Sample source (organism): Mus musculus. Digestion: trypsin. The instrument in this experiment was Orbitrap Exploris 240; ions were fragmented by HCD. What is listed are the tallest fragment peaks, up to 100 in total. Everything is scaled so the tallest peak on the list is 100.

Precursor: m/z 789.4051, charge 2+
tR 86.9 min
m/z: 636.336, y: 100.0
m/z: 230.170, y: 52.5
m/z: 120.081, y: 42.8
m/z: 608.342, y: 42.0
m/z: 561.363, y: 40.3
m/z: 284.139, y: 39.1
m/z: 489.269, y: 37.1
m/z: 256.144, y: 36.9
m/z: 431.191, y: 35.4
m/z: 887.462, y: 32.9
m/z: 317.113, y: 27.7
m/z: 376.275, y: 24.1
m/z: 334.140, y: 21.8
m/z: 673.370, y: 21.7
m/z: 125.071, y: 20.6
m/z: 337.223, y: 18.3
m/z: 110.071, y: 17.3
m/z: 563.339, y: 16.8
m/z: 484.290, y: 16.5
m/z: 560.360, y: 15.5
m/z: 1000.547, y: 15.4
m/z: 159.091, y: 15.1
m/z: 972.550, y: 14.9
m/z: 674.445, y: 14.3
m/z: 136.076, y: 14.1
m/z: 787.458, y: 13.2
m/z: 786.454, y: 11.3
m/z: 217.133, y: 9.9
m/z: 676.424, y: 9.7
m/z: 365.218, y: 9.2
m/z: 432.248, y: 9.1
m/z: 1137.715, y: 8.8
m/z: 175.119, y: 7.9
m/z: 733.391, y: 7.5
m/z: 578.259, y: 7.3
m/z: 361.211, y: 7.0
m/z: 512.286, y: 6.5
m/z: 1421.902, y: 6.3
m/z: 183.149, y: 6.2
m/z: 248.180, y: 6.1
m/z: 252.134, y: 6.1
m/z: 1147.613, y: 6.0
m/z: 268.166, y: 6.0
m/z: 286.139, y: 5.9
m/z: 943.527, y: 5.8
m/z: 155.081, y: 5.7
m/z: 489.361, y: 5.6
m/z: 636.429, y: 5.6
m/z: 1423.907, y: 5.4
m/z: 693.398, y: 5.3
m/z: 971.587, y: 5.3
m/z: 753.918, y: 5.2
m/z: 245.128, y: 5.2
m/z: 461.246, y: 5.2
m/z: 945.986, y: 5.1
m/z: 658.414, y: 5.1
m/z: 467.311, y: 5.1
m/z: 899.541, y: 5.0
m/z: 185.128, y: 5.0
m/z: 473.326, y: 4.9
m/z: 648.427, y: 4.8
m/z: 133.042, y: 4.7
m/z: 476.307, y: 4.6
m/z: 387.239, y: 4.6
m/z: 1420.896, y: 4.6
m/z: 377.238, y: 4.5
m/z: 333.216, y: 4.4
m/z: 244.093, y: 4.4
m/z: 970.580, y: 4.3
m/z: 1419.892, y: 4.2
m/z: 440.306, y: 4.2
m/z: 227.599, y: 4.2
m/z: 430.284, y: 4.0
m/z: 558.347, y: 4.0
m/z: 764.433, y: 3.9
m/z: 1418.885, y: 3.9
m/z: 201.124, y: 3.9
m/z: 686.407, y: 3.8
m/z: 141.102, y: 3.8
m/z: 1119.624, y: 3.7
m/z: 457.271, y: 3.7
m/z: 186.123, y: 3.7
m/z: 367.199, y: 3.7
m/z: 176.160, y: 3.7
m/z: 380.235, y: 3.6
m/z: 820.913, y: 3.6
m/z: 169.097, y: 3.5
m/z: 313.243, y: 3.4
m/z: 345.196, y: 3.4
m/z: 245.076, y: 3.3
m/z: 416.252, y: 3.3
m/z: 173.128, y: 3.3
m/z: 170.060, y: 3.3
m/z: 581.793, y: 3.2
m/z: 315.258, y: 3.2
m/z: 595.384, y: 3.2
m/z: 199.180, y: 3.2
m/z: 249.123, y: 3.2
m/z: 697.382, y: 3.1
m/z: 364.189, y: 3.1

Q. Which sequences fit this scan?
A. [TMT6plex]-MAGFPPGIFPWE [0.99]

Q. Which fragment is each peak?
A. {"y2": 334.14, "y3": 431.19, "y4": 578.26, "b1": 361.21, "b2": 432.25, "b3": 489.27, "b4": 636.34, "b5": 733.39, "b7": 887.46, "b8": 1000.55, "b9": 1147.61, "a1": 333.22, "a4": 608.34, "a8": 972.55, "a9": 1119.62, "internal PPG": 252.13, "internal PGI": 268.17, "internal PPGI": 365.22, "internal PPGIF": 512.29, "immonium F": 120.08, "immonium W": 159.09, "whole tag": 230.17}
Likely interfering peptide: [TMT6plex]-SLQDIIAILGM[Oxidation]DELSEEDK[TMT6plex]LTVSR [z=4] - y1 175.12, b2 430.28, b3 558.35, b4 673.37, b5 786.45, b6 899.54, b7 970.58